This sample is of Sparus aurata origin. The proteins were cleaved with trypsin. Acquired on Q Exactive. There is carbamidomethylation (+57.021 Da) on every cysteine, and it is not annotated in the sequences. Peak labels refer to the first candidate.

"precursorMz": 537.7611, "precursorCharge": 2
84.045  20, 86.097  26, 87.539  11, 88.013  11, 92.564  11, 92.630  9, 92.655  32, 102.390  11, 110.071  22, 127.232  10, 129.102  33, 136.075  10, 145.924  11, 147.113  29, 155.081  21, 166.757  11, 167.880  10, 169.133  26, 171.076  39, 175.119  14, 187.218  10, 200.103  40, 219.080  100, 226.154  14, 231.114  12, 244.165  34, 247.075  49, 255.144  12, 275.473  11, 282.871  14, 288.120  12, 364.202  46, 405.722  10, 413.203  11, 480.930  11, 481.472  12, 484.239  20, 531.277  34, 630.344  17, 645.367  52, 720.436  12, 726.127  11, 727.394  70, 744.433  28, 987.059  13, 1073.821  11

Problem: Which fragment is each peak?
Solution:
y1	147.113
y2	244.165
y5	531.277
y6	630.344
y7	727.394
y7++	364.202
b2	247.075
y1-H2O	129.102
y2-H2O	226.154
y8-H2O++	405.722
a2	219.080
int(SEA)	288.120
int(PVSE)	413.203
int(PVSEA)	484.239
immonium E-H2O	84.045

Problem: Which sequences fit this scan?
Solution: DMTPVSEAPK
Probability: 0.99

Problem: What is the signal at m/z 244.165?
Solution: Peak m/z 244.165 -> y2: the last 2 residues (PK), charge 1+.

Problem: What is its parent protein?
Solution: Coronin (CORO7, A0A671Y994), residues 865 to 874.